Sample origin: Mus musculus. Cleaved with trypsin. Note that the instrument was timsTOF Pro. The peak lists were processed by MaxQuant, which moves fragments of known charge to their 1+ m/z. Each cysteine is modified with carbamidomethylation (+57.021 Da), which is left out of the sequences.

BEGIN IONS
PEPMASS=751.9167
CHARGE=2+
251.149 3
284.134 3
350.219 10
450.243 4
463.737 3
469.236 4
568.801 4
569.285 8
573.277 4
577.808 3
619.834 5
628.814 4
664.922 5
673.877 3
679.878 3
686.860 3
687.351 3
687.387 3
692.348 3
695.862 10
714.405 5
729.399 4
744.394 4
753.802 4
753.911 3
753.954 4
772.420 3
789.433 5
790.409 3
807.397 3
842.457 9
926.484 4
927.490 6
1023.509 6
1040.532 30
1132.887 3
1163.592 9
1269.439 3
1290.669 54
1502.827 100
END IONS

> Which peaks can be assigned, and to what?
350.219 (b_3) | 568.801 (y_9-NH3++) | 686.860 (y_11-NH3++) | 714.405 (b_6) | 789.433 (y_6) | 842.457 (b_7) | 926.484 (y_7) | 1023.509 (y_8-NH3) | 1040.532 (y_8) | 1290.669 (y_10) | 1502.827 (parent)

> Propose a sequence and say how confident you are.
IVHINHQPFLER
Confidence in the match: 99%
Close rivals: nothing close

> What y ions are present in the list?
y6, y7, y8 and y10.

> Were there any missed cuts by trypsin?
The peptide contains none.

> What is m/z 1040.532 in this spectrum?
The signal at m/z 1040.532 corresponds to y_8, namely the last 8 residues (NHQPFLER), charge 1+.